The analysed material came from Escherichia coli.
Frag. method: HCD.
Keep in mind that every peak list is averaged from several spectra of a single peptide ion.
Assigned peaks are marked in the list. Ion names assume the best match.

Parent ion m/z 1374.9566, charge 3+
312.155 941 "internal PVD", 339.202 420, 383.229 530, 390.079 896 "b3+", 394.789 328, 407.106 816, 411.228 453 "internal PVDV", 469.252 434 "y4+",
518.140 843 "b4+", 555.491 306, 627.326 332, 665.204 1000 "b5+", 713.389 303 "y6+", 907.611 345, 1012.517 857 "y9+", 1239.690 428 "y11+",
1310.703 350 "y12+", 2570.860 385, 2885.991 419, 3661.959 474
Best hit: C(pyrocam)MDQFPVDVYQGGAGTSVN(deam)MNTN(deam)EVLANIGLELMGHQK (0.20) or C(pyrocam)MDQFPVDVYQGGAGTSVNMN(deam)TN(deam)EVLANIGLELMGHQK (0.20) or C(pyrocam)MDQFPVDVYQGGAGTSVN(deam)MN(deam)TNEVLANIGLELMGHQK (0.20)